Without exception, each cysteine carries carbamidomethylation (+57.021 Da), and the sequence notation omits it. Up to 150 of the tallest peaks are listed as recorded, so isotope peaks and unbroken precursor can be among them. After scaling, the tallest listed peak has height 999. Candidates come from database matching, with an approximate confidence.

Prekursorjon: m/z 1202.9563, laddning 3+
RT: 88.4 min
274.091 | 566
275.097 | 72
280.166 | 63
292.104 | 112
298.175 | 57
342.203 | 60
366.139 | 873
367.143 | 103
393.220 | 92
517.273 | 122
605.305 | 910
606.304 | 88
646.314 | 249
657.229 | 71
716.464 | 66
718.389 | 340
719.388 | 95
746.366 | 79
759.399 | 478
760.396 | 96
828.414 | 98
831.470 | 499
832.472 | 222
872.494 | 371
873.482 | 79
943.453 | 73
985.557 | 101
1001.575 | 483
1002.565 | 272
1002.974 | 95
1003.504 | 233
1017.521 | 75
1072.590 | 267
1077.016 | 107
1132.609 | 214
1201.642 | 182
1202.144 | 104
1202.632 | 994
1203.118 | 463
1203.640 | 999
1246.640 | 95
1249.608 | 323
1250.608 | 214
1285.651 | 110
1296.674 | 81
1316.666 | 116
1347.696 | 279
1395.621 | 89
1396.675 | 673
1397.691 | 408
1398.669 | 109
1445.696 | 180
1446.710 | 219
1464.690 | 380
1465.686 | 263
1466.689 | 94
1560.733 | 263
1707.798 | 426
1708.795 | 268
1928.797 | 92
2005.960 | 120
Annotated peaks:
  393.220 y3
  605.305 y5
  718.389 y6
  831.470 y7
  1001.575 y9
  1132.609 y10
  1246.640 y11
  1347.696 y12
  342.203 b3
  606.304 y5 iso1
  719.388 y6 iso1
  832.472 y7 iso1
Call: LEVAN(+0.98)M(+15.99)QAELVAKPSVSVEFVTNMGIIIPDFAR as its M+1 isotope
How sure: 65%
Could also be: LEVANM(+15.99)Q(+0.98)AELVAKPSVSVEFVTNMGIIIPDFAR as its M+1 isotope (15%); LEVAN(+0.98)M(+15.99)Q(+0.98)AELVAKPSVSVEFVTNMGIIIPDFAR (5%)
Deamidation and a 13C precursor both add about 1 Da.
Protein: Apolipoprotein B-100 (APOB, P04114); Position in protein: 864-896; Measured neutral mass: 3605.847 Da (M+1 peak)

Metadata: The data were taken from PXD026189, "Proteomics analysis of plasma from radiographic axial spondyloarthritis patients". Derived from Homo sapiens. Protein cleavage by trypsin. The experiment used Q Exactive HF as its mass spectrometer.